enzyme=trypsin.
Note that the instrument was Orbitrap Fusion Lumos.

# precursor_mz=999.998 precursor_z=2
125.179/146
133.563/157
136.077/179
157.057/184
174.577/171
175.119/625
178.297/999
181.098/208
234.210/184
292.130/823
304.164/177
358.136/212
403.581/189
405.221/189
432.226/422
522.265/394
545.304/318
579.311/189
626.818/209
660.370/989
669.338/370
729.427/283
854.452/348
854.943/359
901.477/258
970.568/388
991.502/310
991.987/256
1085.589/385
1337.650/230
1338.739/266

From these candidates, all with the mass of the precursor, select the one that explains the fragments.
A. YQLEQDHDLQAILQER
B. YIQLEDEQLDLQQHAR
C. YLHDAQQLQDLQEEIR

Candidate A. Totals of matched b and y ions: 11 for A, 2 for B and 1 for C.

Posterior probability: 99%
Marked peaks: 136.077 imm. Y, 175.119 y1, 292.130 b2, 304.164 y2, 405.221 b3, 432.226 y3, 545.304 y4, 669.338 y11^2, 729.427 y6, 854.452 y14^2, 970.568 y8, 991.502 precursor-NH3^2, 1085.589 y9